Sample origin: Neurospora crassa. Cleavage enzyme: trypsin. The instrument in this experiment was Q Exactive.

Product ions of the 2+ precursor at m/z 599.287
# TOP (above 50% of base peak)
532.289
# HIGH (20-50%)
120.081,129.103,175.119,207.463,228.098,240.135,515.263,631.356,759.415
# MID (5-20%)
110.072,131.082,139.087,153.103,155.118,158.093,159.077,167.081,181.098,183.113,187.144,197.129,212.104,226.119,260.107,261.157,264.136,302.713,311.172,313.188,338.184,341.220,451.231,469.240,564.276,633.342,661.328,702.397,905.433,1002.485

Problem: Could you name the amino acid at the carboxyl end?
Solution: Residue: arginine (R).

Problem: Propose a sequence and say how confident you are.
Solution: SAS(+79.97)LGAVPPYR
Match probability: 0.98

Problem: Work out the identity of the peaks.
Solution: y_1 (175.119); y_2 (338.184); y_4 (532.289); y_5 (631.356); y_6 (702.397); y_7 (759.415); b_2 (159.077); y_1-17 (158.093); y_4-17 (515.263); b_3-98 (228.098); b_6-98 (469.240); a_2 (131.082); int VP (197.129); int LGAV (341.220)

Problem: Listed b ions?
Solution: b2.

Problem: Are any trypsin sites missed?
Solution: No missed cleavages.